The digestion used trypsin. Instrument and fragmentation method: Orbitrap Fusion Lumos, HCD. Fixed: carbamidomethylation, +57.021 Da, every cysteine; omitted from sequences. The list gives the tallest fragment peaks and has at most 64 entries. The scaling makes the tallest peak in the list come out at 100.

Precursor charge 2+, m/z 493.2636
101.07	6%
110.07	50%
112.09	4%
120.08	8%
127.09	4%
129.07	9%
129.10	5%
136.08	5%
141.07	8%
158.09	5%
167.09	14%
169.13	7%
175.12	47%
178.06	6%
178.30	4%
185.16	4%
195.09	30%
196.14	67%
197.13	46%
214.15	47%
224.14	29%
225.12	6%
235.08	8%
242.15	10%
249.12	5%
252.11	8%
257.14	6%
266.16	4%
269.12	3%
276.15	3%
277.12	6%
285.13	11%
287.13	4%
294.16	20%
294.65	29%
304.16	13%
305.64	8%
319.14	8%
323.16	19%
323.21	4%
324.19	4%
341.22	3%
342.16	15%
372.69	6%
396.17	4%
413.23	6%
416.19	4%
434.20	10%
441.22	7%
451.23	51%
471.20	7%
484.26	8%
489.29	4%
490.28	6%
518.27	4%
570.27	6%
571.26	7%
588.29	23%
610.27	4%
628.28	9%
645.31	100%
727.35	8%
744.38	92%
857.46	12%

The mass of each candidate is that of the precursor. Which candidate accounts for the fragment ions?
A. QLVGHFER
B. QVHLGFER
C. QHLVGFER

Answer: A, QLVGHFER. Matched b and y ions per candidate: 12 for A, 4 for B and 4 for C.

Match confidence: 99%
Annotated peaks: a1 at 101.07; imm(H) at 110.07; imm(R-NH3) at 112.09; imm(F) at 120.08; y1-NH3 at 158.09; internal-GH-CO at 167.09; y1 at 175.12; internal-GH at 195.09; a2 at 214.15; b2-H2O at 224.14; b2-NH3 at 225.12; b2 at 242.15; internal-FE-CO at 249.12; internal-HF-CO at 257.14; internal-FE at 277.12; internal-HF at 285.13; y2-NH3 at 287.13; internal-VGH at 294.16; y4(2+) at 294.65; y2 at 304.16; y5(2+) at 323.16; b3-H2O at 323.21; b3-NH3 at 324.19; b3 at 341.22; internal-GHF at 342.16; y6(2+) at 372.69; y3-NH3 at 434.20; internal-VGHF at 441.22; y3 at 451.23; internal-GHFE at 471.20; parent-H2O(2+) at 484.26; b5-NH3 at 518.27; y4-NH3 at 571.26; y4 at 588.29; y5-NH3 at 628.28; y5 at 645.31; y6-NH3 at 727.35; y6 at 744.38; y7 at 857.46